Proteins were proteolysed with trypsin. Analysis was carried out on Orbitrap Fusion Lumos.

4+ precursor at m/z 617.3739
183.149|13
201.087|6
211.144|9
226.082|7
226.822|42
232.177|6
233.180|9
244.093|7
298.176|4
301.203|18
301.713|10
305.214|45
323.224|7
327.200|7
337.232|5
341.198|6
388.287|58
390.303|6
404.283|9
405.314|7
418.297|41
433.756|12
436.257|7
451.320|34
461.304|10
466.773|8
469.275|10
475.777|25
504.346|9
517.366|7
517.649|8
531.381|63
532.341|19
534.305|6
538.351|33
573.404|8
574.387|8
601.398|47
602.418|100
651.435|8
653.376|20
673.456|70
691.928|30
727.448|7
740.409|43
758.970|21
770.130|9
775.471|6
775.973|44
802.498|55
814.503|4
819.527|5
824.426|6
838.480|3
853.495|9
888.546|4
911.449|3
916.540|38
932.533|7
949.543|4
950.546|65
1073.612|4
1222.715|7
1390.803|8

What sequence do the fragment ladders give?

In neutral form, the 4+ precursor at m/z 617.3739 has a mass of 2465.466 Da.

y series read C-terminus first; origin at water plus a proton (19.018):
y1 451.320: +432.302 = K(+304.21)
y2 538.351: +87.031 = S
y3 653.376: +115.025 = D
y4 740.409: +87.033 = S
y5 853.495: +113.086 = L/I
y6 950.546: +97.051 = P
What remains between the final y ion and the whole peptide (MH+)? 1515.93 = an unassigned stretch

Here is the b series, read from the N-terminus and starting from a proton (1.007):
b1 418.297: +417.290 = L/I with the terminal +304.21
b2 531.381: +113.084 = L/I
b3 602.418: +71.037 = A
b4 673.456: +71.038 = A
b5 802.498: +129.042 = E
b6 916.540: +114.042 = N

b 916.540 plus y 950.546 differs from the neutral mass plus two protons by 600.40 = an unassigned stretch

These singly charged ions give only part of the sequence: [TMTpro]-LLAAEN[600.40 Da]PLSDSK[TMTpro]. L stands for leucine or isoleucine, which have the same mass.

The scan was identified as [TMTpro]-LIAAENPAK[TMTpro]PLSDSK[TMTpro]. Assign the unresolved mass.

600.40 = PAK[TMTpro] (calculated 600.392)
The peptide's calculated mass is 2465.468 Da.

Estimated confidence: 0.99
Matched peaks: 183.15 int(PL-CO) | 201.09 int(AE) | 211.14 int(PL) | 226.08 int(EN-H2O) | 244.09 int(EN) | 298.18 int(PLS) | 305.21 tag ion | 390.30 a1 | 418.30 b1 | 451.32 y1 | 466.77 y6-H2O++ | 475.78 y6++ | 504.35 int(AK[TMTpro]) | 517.65 y9+++ | 531.38 b2 | 538.35 y2 | 601.40 int(PAK[TMTpro]) | 602.42 b3 | 653.38 y3 | 673.46 b4 | 691.93 y7++ | 727.45 y8++ | 740.41 y4 | 758.97 b9++ | 775.97 y9++ | 802.50 b5 | 853.50 y5 | 888.55 a6 | 916.54 b6 | 932.53 y6-H2O | 950.55 y6